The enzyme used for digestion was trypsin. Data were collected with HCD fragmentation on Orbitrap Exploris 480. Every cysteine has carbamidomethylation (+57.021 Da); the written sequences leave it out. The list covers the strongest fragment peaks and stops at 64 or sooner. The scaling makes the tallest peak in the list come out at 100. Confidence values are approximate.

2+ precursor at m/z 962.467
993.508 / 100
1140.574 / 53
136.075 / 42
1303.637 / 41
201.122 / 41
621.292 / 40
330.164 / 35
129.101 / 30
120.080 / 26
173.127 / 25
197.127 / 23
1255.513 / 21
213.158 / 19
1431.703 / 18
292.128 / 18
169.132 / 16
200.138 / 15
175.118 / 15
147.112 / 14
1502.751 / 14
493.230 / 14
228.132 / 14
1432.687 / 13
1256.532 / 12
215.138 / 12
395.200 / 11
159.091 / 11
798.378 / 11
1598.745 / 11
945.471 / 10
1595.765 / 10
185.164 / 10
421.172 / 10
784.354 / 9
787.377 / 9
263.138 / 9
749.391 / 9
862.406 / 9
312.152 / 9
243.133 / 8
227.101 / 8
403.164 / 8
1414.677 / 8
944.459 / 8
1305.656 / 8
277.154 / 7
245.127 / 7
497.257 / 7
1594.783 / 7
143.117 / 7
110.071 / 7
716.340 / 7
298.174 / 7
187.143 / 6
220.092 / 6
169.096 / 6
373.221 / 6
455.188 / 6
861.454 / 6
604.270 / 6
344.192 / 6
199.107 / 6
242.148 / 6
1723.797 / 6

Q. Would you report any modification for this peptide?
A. No, none to report.

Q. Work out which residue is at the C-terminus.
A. Arginine, symbol R.

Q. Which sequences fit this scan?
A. {"SLEYQYFPFKPEGYR": "99%"}

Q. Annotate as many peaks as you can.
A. 993.508 [y_8], 1140.574 [y_9], 136.075 [imm(Y)], 1303.637 [b_10], 201.122 [b_2], 621.292 [b_5], 330.164 [b_3], 120.080 [imm(F)], 173.127 [a_2], 1431.703 [y_11], 292.128 [internal YQ], 175.118 [y_1], 493.230 [b_4], 215.138 [internal LE-CO], 395.200 [y_3], 421.172 [internal EYQ], 784.354 [b_6], 749.391 [y_6], 862.406 [y_13^2], 312.152 [b_3-H2O], 243.133 [internal LE], 227.101 [internal PE], 1414.677 [y_11-NH3], 245.127 [internal FP], 497.257 [y_8^2], 1594.783 [y_12], 373.221 [internal PFK], 455.188 [internal YQY], 604.270 [b_5-NH3], 199.107 [internal PE-CO], 1723.797 [y_13]

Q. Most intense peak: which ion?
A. m/z: 993.508 | Ion: y_8 | Description: the last 8 residues (PFKPEGYR), charge 1+

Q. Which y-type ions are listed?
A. y1, y3, y6, y8, y9, y11, y12 and y13.